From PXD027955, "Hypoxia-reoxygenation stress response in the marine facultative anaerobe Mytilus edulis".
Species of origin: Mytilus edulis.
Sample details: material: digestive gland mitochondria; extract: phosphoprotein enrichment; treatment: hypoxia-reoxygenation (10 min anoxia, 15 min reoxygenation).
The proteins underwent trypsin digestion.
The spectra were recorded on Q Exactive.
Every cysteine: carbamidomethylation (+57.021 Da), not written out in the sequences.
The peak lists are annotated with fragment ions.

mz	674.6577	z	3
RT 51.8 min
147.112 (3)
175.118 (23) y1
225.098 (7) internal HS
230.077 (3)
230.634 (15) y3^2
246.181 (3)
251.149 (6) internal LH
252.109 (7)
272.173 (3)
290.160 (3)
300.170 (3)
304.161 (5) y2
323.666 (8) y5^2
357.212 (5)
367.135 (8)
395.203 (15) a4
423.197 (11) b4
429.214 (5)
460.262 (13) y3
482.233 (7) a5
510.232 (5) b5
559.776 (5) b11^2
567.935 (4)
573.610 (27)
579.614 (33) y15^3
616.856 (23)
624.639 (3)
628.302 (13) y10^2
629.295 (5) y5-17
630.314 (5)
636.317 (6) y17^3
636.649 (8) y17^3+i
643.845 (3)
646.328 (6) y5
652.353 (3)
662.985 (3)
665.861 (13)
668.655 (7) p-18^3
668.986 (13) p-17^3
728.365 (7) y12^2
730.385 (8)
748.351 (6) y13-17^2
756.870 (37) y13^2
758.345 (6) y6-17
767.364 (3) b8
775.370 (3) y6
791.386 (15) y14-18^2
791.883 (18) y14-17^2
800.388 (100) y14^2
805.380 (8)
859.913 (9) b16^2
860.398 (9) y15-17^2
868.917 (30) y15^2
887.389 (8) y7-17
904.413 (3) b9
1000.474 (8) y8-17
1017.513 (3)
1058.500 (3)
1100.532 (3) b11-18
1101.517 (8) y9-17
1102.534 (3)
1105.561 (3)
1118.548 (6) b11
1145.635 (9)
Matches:
#1 DGLHSGSLHTLEEADRER (confidence 99%)
PTMs: none
Formula: C82H132N28O32
Calculated mass: 2020.9562 Da
Backbone bonds with an ion: 13 of 17
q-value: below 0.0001
Taxon: Mytilus edulis
Neutral mass: 2020.951 Da